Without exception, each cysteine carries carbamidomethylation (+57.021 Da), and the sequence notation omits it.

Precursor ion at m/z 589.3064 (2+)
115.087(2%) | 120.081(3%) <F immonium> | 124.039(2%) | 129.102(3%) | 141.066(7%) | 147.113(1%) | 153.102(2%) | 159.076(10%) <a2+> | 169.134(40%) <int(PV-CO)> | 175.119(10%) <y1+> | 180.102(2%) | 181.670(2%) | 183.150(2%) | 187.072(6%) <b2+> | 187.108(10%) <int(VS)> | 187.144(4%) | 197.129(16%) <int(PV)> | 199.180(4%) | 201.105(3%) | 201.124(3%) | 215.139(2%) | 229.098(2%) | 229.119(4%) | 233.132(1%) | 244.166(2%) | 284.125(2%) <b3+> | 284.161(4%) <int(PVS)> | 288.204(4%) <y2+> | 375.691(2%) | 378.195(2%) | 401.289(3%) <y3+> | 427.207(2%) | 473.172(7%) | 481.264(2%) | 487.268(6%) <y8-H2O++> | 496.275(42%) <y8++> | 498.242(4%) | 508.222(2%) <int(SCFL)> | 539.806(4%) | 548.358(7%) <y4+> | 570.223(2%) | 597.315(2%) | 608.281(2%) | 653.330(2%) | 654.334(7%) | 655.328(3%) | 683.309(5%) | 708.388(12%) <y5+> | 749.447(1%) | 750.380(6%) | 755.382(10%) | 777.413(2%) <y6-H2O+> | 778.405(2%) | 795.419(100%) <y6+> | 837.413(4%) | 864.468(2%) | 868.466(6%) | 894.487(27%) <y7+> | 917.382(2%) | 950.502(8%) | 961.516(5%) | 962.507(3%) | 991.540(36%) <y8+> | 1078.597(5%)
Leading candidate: GEPVSCFLLR
Confidence in the match: 99%
Could also be: none
Theoretical neutral mass: 1176.5961 Da | Precursor error: +1.8 ppm | Backbone bonds with an ion: 8 of 9 | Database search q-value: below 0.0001 | Species: Mycobacterium tuberculosis | Precursor neutral mass: 1176.598 Da
Another precursor seems to contribute: DVPMEDPILTGVAHDR, charge 3, m/z 588.96; its peaks: 427.207 (y3+) | 498.242 (y4+) | 597.315 (y5+) | 654.334 (y6+) | 755.382 (y7+) | 868.466 (y8+) | 1078.597 (y10+)

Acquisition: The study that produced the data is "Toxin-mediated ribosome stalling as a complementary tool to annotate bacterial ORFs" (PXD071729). Sample: Mycobacterium tuberculosis H37Rv. The peptides come from proteins digested with trypsin. Recorded on Orbitrap Eclipse.